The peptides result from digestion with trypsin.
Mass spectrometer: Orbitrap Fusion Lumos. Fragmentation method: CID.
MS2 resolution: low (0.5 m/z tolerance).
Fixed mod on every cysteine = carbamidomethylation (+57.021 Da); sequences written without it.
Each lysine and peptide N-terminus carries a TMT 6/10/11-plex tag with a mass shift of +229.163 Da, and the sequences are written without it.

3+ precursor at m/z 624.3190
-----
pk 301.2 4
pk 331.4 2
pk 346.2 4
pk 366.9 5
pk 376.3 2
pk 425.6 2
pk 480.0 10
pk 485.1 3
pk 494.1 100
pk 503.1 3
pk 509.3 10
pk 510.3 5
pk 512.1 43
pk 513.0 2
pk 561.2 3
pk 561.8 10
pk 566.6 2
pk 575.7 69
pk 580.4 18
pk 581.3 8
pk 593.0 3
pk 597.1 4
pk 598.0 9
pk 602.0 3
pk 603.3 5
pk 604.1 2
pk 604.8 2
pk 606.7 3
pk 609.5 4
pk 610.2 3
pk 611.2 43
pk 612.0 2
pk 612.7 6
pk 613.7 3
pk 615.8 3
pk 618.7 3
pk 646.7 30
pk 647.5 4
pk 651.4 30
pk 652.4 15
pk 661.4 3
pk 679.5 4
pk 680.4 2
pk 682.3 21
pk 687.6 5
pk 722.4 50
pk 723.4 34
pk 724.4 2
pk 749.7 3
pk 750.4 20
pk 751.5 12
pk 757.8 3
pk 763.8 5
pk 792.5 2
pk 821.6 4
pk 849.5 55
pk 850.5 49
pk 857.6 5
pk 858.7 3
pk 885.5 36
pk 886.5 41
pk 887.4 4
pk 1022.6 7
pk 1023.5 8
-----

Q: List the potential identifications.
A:
- QGYTAVHYAAAYGNR [99%]

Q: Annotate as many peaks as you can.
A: 346.2 (y3), 494.1 (b7++), 509.3 (y4), 510.3 (y4 13C), 512.1 (y9++), 575.7 (b8++), 580.4 (y5), 581.3 (y5 13C), 611.2 (b9++), 646.7 (b10++), 651.4 (y6), 652.4 (y6 13C), 679.5 (b4), 680.4 (b4 13C), 682.3 (b11++), 722.4 (y7), 750.4 (b5), 751.5 (b5 13C), 849.5 (b6), 885.5 (y8), 1022.6 (y9)

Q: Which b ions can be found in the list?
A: b4, b5, b6, b7, b8, b9, b10 and b11.

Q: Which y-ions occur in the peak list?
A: y3, y4, y5, y6, y7, y8 and y9.

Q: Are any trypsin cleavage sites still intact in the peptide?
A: No missed sites.

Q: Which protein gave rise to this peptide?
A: Serine/threonine-protein phosphatase 6 regulatory ankyrin repeat subunit C (ANKRD52, Q8NB46), residues 549 to 563.